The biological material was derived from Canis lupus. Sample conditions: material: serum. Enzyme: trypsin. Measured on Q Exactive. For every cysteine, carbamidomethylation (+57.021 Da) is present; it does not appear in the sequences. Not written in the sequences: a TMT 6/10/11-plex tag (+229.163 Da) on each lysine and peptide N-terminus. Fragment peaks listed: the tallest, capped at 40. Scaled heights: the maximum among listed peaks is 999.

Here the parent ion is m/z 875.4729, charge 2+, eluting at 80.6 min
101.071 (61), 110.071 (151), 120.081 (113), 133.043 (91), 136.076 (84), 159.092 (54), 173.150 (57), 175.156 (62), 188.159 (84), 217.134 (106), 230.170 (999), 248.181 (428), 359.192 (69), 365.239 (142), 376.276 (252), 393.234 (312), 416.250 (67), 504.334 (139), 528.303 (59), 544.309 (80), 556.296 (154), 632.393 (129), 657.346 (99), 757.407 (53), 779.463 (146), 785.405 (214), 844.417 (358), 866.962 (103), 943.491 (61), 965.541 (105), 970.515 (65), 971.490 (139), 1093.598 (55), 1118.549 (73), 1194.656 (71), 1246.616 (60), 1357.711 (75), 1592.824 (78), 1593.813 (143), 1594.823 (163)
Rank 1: YYTQWFQQK (moderate, 75%)
Precursor neutral mass: 1748.931 Da
Fragment matches: y_1 (376.28), y_2 (504.33), y_3 (632.39), y_4 (779.46), y_5 (965.54), y_6 (1093.60), y_7 (1194.66), y_8 (1357.71), b_1 (393.23), b_2 (556.30), b_3 (657.35), b_4 (785.41), b_5 (971.49), b_6 (1118.55), b_7 (1246.62), a_1 (365.24), a_2 (528.30), a_4 (757.41), a_5 (943.49), parent-NH3 2+ (866.96), imm. Q (101.07), imm. F (120.08), imm. Y (136.08), imm. W (159.09), intact tag (230.17)